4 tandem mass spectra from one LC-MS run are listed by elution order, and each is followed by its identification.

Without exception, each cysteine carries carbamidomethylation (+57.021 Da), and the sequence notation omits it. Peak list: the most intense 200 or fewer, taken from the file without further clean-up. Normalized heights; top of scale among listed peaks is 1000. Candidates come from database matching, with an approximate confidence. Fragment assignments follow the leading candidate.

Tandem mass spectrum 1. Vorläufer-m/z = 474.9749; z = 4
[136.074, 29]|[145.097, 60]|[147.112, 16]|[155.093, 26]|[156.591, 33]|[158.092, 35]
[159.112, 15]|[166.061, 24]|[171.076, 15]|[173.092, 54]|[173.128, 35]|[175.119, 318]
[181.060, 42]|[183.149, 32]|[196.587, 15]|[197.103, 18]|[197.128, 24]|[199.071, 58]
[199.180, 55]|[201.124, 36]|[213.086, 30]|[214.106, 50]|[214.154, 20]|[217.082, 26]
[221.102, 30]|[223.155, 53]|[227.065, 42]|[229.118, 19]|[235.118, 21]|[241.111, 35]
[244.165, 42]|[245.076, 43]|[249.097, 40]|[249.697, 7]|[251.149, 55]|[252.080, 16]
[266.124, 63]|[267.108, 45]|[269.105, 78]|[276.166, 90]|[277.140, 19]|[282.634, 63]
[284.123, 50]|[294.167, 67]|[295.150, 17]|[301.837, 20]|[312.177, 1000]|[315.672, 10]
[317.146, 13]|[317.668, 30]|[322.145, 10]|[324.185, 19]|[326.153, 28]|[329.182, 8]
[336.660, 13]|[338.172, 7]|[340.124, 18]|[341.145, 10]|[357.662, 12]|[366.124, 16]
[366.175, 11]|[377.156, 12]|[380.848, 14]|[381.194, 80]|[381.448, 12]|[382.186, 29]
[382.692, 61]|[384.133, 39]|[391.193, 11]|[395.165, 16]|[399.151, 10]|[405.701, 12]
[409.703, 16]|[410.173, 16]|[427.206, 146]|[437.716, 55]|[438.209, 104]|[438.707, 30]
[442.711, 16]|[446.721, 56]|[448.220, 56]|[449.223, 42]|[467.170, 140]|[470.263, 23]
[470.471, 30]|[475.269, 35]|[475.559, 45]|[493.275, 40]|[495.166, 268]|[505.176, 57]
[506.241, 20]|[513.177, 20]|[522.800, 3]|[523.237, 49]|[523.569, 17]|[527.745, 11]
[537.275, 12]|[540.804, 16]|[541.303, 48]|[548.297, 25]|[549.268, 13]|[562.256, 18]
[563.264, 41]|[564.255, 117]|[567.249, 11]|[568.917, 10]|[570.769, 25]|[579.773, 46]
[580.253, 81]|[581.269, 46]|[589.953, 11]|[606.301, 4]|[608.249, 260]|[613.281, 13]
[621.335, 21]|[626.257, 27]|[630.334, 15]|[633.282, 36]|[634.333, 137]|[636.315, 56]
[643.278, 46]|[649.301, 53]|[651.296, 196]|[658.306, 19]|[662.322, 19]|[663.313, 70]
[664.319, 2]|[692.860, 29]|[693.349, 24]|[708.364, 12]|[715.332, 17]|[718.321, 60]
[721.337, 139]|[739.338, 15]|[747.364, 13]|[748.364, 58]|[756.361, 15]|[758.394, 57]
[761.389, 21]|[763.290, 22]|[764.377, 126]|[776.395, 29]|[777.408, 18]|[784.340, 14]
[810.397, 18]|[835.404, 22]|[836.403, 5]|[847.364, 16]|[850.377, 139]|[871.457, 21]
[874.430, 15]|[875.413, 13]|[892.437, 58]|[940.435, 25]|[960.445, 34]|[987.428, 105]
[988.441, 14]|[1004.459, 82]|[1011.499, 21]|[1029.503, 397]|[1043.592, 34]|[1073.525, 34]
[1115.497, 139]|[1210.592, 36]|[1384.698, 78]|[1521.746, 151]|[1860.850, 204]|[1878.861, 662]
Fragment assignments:
- 175.119: y1
- 312.177: y2
- 156.591: y2++
- 427.206: y3
- 214.106: y3++
- 564.255: y4
- 282.634: y4++
- 651.296: y5
- 326.153: y5++
- 764.377: y6
- 382.692: y6++
- 892.437: y7
- 446.721: y7++
- 1029.503: y8
- 579.773: y9++
- 636.315: y10++
- 1384.698: y11
- 692.860: y11++
- 1521.746: y12
- 761.389: y12++
- 381.194: y12++++
- 589.953: y14+++
- 442.711: y14++++
- 245.076: b2
- 513.177: b4
- 626.257: b5
- 739.338: b6
- 567.249: b9++
- 158.092: y1-NH3
- 294.167: y2-H2O
- 295.150: y2-NH3
- 410.173: y3-NH3
- 633.282: y5-H2O
- 317.146: y5-H2O++
- 747.364: y6-NH3
- 874.430: y7-H2O
- 875.413: y7-NH3
- 437.716: y7-H2O++
- 438.209: y7-NH3++
- 1011.499: y8-H2O
- 506.241: y8-H2O++
- 570.769: y9-H2O++
- 227.065: b2-H2O
- 495.166: b4-H2O
- 608.249: b5-H2O
- 721.337: b6-H2O
- 850.377: b7-H2O
- 987.428: b8-H2O
- 1115.497: b9-H2O
- 658.306: b11-H2O++
- 784.340: b13-H2O++
- 217.082: a2
- 470.471: precursor-H2O++++
- 173.128: internal LS-CO
- 201.124: internal LS
- 223.155: internal HL-CO
- 241.111: internal MH-CO
- 249.097: internal EH-H2O
- 251.149: internal HL
- 266.124: internal HQ
- 267.108: internal EH
- 269.105: internal MH
- 329.182: internal QLS
- 340.124: internal SHD
- 377.156: internal EHQ-H2O
- 384.133: internal DMH
- 395.165: internal EHQ
- 493.275: internal HLLE
- 381.448: y12++++ isotope
- 438.707: y7-NH3++ isotope
What it could be:
  EDMHLLEHQLSHDHR, probability 0.99
Calculated monoisotopic mass: 1895.8697 Da

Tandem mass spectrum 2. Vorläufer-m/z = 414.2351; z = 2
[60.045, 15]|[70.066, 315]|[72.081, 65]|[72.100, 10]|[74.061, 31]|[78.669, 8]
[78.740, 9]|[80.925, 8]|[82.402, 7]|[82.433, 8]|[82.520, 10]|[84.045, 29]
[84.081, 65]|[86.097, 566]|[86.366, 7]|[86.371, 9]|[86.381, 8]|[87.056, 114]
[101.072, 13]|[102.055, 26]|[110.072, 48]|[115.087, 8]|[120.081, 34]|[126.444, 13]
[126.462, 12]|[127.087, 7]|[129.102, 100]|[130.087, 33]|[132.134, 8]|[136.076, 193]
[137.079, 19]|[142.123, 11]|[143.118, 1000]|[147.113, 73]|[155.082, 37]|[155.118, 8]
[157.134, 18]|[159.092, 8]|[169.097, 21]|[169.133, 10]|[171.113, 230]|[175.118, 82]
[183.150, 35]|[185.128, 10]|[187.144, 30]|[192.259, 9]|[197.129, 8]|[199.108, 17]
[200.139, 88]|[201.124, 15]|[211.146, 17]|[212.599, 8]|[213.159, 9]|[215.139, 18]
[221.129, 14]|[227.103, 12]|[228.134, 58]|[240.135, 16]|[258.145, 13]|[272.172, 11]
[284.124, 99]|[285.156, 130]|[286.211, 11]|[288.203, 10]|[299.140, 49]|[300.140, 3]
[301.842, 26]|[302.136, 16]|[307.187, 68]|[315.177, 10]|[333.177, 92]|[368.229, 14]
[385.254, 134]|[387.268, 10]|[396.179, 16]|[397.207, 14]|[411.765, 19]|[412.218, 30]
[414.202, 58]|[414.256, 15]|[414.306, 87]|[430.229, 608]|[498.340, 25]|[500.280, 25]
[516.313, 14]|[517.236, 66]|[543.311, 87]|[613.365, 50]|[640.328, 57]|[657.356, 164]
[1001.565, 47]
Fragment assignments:
- 147.113: y1
- 333.177: y3
- 430.229: y4
- 543.311: y5
- 657.356: y6
- 171.113: b2
- 285.156: b3
- 129.102: y1-H2O
- 130.087: y1-NH3
- 258.145: y2-H2O
- 412.218: y4-H2O
- 640.328: y6-NH3
- 143.118: a2
- 127.087: internal PG-CO
- 155.082: internal PG
- 183.150: internal LP-CO
- 200.139: internal LN-CO
- 211.146: internal LP
- 228.134: internal LN
- 284.124: internal PGE
- 397.207: internal LPGE
- 70.066: immonium P
- 84.045: immonium E-H2O
- 84.081: immonium K-NH3
- 86.097: immonium L/I
- 87.056: immonium N
- 102.055: immonium E
What it could be:
  GLNLPGEK, probability 0.99
Calculated monoisotopic mass: 826.4549 Da

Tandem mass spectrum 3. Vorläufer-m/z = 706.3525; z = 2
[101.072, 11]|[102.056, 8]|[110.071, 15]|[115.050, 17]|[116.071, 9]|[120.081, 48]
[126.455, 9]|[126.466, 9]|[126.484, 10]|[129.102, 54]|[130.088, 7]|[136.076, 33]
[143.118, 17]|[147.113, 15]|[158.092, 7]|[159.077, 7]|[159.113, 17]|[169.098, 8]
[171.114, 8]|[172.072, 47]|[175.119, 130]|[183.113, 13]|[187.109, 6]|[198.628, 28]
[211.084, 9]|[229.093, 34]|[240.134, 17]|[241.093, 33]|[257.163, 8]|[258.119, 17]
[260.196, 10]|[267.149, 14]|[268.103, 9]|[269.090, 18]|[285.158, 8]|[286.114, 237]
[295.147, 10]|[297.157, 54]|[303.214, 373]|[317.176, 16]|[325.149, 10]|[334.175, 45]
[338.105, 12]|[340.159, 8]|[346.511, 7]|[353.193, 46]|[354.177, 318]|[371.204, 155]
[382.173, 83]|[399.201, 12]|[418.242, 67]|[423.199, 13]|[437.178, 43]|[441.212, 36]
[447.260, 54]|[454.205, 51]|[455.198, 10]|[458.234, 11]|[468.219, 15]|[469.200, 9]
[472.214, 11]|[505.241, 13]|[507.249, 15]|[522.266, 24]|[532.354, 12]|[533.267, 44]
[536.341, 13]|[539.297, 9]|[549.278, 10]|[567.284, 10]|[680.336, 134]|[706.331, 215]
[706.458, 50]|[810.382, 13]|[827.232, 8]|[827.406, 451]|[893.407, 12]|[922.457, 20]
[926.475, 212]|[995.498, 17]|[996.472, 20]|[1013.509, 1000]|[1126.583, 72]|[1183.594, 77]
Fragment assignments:
- 175.119: y1
- 303.214: y2
- 418.242: y3
- 533.267: y4
- 680.336: y5
- 827.406: y6
- 926.475: y7
- 1013.509: y8
- 507.249: y8++
- 1126.583: y9
- 115.050: b2
- 229.093: b3
- 286.114: b4
- 399.201: b5
- 158.092: y1-NH3
- 810.382: y6-NH3
- 995.498: y8-H2O
- 996.472: y8-NH3
- 211.084: b3-H2O
- 268.103: b4-H2O
- 269.090: b4-NH3
- 382.173: b5-NH3
- 468.219: b6-H2O
- 469.200: b6-NH3
- 567.284: b7-H2O
- 258.119: a4
- 371.204: a5
- 143.118: internal GI-CO
- 159.113: internal SV-CO
- 169.098: internal SV-H2O
- 171.114: internal GI
- 172.072: internal GN
- 187.109: internal SV
- 267.149: internal FF-CO
- 285.158: internal NGI
- 295.147: internal FF
- 334.175: internal SVF
- 447.260: internal ISVF
- 120.081: immonium F
What it could be:
  GGNGISVFFDDKR, probability 0.99
Calculated monoisotopic mass: 1410.6892 Da

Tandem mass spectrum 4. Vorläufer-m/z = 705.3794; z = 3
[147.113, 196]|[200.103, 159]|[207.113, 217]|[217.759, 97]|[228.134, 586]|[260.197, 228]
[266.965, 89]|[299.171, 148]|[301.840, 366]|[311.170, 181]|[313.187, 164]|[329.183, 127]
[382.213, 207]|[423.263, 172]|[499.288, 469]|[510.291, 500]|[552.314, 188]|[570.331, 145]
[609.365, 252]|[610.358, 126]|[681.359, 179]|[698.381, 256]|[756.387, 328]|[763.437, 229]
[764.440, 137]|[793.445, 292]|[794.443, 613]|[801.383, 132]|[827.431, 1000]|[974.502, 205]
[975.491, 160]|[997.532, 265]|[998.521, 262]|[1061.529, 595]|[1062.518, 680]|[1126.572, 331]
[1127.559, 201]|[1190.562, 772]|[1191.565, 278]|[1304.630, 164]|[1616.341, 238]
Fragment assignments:
- 147.113: y1
- 260.197: y2
- 423.263: y3
- 510.291: y4
- 609.365: y5
- 756.387: y6
- 827.431: y7
- 974.502: y8
- 1061.529: y9
- 1190.562: y10
- 228.134: b2
- 329.183: b3
- 499.288: b5
- 570.331: b6
- 698.381: b7
- 763.437: y7-CH4SO
- 997.532: y9-CH4SO
- 1126.572: y10-CH4SO
- 311.170: b3-H2O
- 382.213: b4-H2O
- 552.314: b6-H2O
- 681.359: b7-NH3
- 793.445: b8-H2O
- 794.443: b8-NH3
- 200.103: internal AQ
- 299.171: internal VAQ
- 313.187: internal AQL
- 764.440: y7-CH4SO isotope
- 1191.565: y10 isotope
What it could be:
  LNTAVAQLLESFAM[Oxidation]VSYLK, probability 0.99
Calculated monoisotopic mass: 2113.1129 Da

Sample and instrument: Sample origin: Sordaria macrospora. Conditions of this sample: strain: R19027 (wild type); genotype: wild type; genome: PRJNA391581; material: mycelium; time: 7 days; medium: BMM liquid medium; method: trypsin digestion, pH 8. The sample was digested using trypsin.